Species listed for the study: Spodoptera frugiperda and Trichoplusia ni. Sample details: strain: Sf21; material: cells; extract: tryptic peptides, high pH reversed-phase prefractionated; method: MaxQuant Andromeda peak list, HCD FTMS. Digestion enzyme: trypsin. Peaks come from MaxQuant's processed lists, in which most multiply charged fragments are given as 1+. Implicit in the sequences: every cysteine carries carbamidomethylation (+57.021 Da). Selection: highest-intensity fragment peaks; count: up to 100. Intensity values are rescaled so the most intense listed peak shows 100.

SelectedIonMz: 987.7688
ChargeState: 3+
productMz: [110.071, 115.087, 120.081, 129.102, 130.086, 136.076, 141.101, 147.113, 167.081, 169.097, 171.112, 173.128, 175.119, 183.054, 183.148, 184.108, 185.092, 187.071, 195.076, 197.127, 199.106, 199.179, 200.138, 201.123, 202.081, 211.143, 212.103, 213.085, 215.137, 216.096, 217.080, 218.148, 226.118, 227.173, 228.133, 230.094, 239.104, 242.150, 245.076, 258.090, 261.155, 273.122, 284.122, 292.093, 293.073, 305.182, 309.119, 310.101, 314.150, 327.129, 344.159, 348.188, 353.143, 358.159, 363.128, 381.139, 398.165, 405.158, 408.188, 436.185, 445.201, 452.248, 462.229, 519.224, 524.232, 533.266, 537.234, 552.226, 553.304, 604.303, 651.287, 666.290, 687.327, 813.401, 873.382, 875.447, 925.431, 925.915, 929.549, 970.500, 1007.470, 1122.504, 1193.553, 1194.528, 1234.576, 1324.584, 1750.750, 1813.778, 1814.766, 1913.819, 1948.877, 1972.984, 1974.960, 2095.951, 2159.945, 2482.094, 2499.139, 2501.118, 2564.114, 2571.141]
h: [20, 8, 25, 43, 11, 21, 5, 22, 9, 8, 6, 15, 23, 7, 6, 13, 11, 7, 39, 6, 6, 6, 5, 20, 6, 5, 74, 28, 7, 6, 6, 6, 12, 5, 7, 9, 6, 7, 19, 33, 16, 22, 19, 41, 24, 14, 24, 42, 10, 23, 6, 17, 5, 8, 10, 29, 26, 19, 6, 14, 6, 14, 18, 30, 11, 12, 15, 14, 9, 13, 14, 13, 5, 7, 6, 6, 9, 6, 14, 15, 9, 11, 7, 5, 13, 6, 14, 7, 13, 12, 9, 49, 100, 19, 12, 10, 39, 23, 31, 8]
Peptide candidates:
  NPDAPCFFVVGDRDWTFGEM[Oxidation]AANSNK (prob. 0.90)
Formula: C129H185N35O42S2
Calculated mass: 2960.2858 Da
Bonds covered: 12 of 25
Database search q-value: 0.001
Precursor neutral mass: 2960.285 Da
Order taken from the database: N1-P2, P5-F7, F8-V9, G11-M20
Annotated peaks: 147.113 [y1], 261.155 [y2], 348.188 [y3], 462.229 [y4], 533.266 [y5], 604.303 [y6], 1814.766 [y16], 1913.819 [y17], 2159.945 [y19], 2564.114 [y22], 212.103 [b2], 327.129 [b3], 398.165 [b4], 129.102 [y1-H2O], 130.086 [y1-NH3], 445.201 [y4-NH3], 195.076 [b2-NH3], 309.119 [b3-H2O], 310.101 [b3-NH3], 381.139 [b4-NH3], 184.108 [a2], 284.122 [internal-PDA], 405.158 [internal-PCF], 552.226 [internal-PCFF], 120.081 [Imm-F]